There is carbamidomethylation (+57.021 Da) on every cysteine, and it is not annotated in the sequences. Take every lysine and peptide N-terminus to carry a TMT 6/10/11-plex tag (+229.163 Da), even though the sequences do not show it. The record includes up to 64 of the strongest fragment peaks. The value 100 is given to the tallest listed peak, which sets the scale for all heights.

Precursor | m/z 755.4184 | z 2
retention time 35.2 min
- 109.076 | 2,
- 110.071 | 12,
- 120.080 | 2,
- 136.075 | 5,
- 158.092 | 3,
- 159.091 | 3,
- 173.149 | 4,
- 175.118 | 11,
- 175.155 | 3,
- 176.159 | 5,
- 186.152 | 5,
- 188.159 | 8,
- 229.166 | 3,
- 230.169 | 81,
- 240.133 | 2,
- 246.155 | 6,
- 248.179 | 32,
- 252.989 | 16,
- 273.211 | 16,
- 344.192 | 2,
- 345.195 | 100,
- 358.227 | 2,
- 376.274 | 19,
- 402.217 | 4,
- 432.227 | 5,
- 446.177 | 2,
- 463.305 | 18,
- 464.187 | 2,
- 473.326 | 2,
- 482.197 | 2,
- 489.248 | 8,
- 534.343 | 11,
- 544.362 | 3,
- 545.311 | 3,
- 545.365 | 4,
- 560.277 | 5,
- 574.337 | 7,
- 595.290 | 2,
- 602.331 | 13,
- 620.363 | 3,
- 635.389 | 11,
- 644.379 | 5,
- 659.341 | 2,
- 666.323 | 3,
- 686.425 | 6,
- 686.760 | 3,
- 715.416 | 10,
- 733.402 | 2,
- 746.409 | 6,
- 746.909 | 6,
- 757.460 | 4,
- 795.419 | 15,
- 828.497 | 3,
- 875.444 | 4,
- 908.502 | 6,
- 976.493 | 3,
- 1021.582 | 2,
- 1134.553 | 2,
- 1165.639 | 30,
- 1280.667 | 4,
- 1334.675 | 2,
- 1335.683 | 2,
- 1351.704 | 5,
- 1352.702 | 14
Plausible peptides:
- N[Deamidated]GSLICTASK	confident, 99%
PTMs: deamidation on N1 | Intensity explained: 60% | Organism: Mus musculus | Observed mass: 1508.822 Da
Peak labels:
230.169  whole tag
345.195  b1
376.274  y1
402.217  b2
463.305  y2
489.248  b3
534.343  y3
574.337  a4
602.331  b4
635.389  y4
715.416  b5
746.409  precursor-H2O++
746.909  precursor-NH3++
795.419  y5
875.444  b6
908.502  y6
976.493  b7
1021.582  y7
1134.553  b9
1165.639  y9

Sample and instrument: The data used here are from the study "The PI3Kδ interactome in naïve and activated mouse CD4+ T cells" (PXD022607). The sample was prepared from Mus musculus. Conditions of this sample: material: CD4+ T cell blasts; extract: streptavidin affinity purification; mixed: p110δ-AviTag vs control pull-down, unstimulated vs TCR-stimulated. The peptides come from proteins digested with trypsin. Setup: Q Exactive Plus, HCD.